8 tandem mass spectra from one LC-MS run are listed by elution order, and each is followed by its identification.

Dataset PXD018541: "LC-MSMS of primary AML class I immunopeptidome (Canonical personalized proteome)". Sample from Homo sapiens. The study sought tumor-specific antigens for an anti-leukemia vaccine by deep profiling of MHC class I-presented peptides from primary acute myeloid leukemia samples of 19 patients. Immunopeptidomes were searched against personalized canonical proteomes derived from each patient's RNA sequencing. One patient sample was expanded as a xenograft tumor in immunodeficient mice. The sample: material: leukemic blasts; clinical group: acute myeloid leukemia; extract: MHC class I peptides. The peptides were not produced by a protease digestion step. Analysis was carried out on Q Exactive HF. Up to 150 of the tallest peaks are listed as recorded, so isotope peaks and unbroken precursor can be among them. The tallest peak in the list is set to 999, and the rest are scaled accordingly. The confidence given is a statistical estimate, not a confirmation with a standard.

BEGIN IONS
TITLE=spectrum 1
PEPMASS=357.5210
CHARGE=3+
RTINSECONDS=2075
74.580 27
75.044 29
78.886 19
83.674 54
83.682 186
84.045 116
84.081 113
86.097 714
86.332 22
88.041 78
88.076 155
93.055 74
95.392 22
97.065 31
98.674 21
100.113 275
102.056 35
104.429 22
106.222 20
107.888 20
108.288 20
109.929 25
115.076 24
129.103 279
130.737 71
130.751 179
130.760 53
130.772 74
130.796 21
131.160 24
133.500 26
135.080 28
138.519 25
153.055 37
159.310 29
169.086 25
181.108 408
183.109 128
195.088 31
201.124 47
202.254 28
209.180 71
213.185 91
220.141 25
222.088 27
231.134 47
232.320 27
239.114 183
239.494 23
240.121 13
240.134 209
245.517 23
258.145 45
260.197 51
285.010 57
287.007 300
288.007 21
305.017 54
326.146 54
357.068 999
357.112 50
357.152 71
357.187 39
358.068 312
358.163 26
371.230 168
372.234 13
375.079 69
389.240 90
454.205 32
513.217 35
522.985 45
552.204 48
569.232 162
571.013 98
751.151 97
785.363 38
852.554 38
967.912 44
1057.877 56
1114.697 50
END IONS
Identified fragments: E-H2O immonium at 84.045 | K-NH3 immonium at 84.081 | L/I immonium at 86.097 | D immonium at 88.041 | E immonium at 102.056 | b2 at 239.114 | y2 at 260.197 | b3 at 326.146 | internal DIE at 358.163 | y3-H2O at 371.230 | y3-H2O iso1 at 372.234 | y3 at 389.240 | b4 at 454.205 | b5-NH3 at 552.204 | b5 at 569.232
Ranking:
* THSQDIEKL (prob. 99%)

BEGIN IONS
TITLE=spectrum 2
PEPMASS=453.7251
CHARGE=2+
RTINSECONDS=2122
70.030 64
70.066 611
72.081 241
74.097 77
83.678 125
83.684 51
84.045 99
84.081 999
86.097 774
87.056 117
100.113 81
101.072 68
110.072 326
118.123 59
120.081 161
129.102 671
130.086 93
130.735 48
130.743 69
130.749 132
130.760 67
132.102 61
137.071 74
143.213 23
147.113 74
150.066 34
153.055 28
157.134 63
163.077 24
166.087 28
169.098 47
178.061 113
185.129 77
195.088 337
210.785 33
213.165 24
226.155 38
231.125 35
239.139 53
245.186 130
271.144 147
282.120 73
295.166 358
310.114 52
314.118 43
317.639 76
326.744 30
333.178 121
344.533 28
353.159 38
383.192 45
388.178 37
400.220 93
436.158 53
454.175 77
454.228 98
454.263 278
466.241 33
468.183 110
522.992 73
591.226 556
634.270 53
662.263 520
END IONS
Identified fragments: L/I immonium at 86.097 | H immonium at 110.072 | y1 at 132.102 | b2 at 195.088 | y2 at 245.186 | a3 at 282.120 | b3 at 310.114 | internal GSHA at 353.159 | b8++ at 388.178 | b5-H2O at 436.158 | b6 at 591.226 | a7 at 634.270 | b7 at 662.263
Ranking:
* GHDGSHALL (prob. 98%)

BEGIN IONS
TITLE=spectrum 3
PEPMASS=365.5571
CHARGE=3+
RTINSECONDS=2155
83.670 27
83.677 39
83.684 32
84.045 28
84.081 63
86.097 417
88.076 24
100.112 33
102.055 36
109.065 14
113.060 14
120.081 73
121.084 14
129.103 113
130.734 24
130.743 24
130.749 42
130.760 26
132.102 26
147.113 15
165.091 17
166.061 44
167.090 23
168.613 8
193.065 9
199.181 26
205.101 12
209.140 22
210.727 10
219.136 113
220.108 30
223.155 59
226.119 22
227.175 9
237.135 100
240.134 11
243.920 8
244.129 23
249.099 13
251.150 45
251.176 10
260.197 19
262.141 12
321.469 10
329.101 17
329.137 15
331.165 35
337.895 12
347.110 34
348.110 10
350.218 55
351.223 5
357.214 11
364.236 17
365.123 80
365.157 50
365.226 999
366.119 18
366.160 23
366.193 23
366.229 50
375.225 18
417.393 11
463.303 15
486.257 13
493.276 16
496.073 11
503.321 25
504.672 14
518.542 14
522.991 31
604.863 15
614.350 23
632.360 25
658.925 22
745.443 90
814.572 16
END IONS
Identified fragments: E-H2O immonium at 84.045 | K-NH3 immonium at 84.081 | L/I immonium at 86.097 | E immonium at 102.055 | y1 at 132.102 | a2 at 209.140 | b2 at 237.135 | y2 at 260.197 | b3 at 350.218 | b3 iso1 at 351.223 | y3-H2O at 357.214 | internal HII at 364.236 | y3 at 375.225 | b4 at 463.303 | internal IEKD at 486.257 | internal HIIE at 493.276 | y4 at 503.321 | y5-H2O at 614.350 | y5 at 632.360 | y6 at 745.443
Ranking:
* VHIIEKDKI (prob. 99%)

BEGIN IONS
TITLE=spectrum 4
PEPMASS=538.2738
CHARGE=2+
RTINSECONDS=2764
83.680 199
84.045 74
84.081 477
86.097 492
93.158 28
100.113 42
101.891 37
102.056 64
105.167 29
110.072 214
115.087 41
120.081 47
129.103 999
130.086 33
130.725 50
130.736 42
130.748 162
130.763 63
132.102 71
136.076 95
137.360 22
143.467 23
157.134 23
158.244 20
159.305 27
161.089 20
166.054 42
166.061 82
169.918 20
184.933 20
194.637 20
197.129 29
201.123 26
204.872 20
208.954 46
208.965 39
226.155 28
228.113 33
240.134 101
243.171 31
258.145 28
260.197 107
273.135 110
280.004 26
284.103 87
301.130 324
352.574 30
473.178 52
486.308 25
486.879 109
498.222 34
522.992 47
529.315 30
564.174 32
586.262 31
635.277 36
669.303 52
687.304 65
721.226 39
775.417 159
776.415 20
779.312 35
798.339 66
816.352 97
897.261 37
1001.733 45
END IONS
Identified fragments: E-H2O immonium at 84.045 | K-NH3 immonium at 84.081 | L/I immonium at 86.097 | E immonium at 102.056 | H immonium at 110.072 | y1 at 132.102 | Y immonium at 136.076 | y2-NH3 at 243.171 | y2 at 260.197 | a2 at 273.135 | b2 at 301.130 | b4 at 473.178 | b5 at 586.262 | b6-H2O at 669.303 | b6 at 687.304 | y7 at 775.417 | y7 iso1 at 776.415 | b7-H2O at 798.339 | b7 at 816.352
Ranking:
* YHGDLTEKL (prob. 99%)

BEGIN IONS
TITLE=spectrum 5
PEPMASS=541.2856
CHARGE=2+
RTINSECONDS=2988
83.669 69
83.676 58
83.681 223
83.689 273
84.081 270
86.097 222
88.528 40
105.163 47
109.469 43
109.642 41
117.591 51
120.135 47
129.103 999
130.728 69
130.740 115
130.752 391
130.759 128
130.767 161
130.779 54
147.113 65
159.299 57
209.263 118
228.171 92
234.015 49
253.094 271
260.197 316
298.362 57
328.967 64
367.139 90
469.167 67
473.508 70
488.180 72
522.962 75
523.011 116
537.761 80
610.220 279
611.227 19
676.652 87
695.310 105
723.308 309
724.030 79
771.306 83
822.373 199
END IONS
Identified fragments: K-NH3 immonium at 84.081 | L/I immonium at 86.097 | b2 at 253.094 | y2 at 260.197 | b3 at 367.139 | b5 at 610.220 | b5 iso1 at 611.227 | a6 at 695.310 | b6 at 723.308 | b7 at 822.373
Ranking:
* DHNNEIVKI (prob. 99%)

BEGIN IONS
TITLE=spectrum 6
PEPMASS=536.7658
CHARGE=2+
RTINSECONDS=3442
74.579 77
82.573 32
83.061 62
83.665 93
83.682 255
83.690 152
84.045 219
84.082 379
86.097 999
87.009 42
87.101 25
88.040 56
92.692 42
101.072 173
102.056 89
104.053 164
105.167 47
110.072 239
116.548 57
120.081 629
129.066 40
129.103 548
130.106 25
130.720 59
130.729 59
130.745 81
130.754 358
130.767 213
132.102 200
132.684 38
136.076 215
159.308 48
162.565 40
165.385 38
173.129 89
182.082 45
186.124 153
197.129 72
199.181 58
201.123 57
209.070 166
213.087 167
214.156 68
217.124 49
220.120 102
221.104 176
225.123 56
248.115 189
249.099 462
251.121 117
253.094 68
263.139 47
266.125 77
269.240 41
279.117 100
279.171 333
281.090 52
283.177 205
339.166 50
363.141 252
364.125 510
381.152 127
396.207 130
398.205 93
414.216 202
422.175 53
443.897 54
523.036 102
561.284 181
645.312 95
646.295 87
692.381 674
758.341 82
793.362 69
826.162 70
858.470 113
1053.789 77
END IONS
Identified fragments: Q-NH3 immonium at 84.045 | K-NH3 immonium at 84.082 | L/I immonium at 86.097 | L/I immonium iso1 at 87.101 | D immonium at 88.040 | a1 at 101.072 | M immonium at 104.053 | H immonium at 110.072 | F immonium at 120.081 | y1 at 132.102 | internal GK at 186.124 | internal DP at 213.087 | b2-H2O at 248.115 | b2-NH3 at 249.099 | internal MF-CO at 251.121 | internal HD at 253.094 | b2 at 266.125 | internal MF at 279.117 | y2 at 279.171 | internal PGK at 283.177 | b3-H2O at 363.141 | b3-NH3 at 364.125 | b3 at 381.152 | internal DPGK at 398.205 | internal PGKM at 414.216 | internal PGKMF at 561.284 | b6-H2O at 645.312 | b6-NH3 at 646.295 | y6 at 692.381
Ranking:
* QHDPGKMFI (prob. 99%)

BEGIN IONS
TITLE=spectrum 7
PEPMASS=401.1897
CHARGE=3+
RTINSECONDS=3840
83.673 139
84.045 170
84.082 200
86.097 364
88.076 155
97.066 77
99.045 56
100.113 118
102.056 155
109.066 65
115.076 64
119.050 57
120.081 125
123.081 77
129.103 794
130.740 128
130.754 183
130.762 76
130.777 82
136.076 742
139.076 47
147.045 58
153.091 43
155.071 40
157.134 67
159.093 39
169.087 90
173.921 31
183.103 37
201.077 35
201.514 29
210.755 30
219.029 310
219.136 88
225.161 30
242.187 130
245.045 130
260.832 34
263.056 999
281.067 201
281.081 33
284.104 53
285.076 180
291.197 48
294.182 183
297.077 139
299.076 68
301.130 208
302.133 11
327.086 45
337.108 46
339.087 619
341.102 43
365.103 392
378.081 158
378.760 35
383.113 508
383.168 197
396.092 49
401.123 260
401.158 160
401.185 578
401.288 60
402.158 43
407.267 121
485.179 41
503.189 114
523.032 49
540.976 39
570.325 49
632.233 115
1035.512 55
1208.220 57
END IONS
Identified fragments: E-H2O immonium at 84.045 | K-NH3 immonium at 84.082 | L/I immonium at 86.097 | E immonium at 102.056 | F immonium at 120.081 | Y immonium at 136.076 | y2 at 294.182 | b2 at 301.130 | b2 iso1 at 302.133 | y3 at 407.267 | b4-H2O at 485.179 | b4 at 503.189 | y4 at 570.325 | b5 at 632.233
Ranking:
* YHSDEYIKF (prob. 99%)

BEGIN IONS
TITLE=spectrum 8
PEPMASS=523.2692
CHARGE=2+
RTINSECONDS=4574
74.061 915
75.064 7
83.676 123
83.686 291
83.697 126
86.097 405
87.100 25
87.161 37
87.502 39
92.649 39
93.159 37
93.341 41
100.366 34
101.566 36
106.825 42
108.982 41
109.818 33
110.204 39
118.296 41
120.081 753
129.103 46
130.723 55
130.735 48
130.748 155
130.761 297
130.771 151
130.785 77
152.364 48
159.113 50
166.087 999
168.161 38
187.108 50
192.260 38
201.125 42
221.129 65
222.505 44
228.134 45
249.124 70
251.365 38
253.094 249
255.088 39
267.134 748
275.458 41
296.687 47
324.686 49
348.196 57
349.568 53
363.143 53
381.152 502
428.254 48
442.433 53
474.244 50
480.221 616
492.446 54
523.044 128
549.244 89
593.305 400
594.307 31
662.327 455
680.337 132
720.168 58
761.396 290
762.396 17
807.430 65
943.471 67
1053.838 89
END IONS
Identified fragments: T immonium at 74.061 | T immonium iso1 at 75.064 | L/I immonium at 86.097 | L/I immonium iso1 at 87.100 | F immonium at 120.081 | internal SV-CO at 159.113 | y1 at 166.087 | internal SV at 187.108 | internal IS at 201.125 | internal QV at 228.134 | y2-H2O at 249.124 | b2 at 253.094 | y2 at 267.134 | y3-H2O at 348.196 | b3-H2O at 363.143 | b3 at 381.152 | internal QVIS at 428.254 | b4 at 480.221 | b5 at 593.305 | b5 iso1 at 594.307 | b6-H2O at 662.327 | b6 at 680.337 | b7-H2O at 761.396 | b7-H2O iso1 at 762.396
Ranking:
* DHQVISVTF (prob. 99%)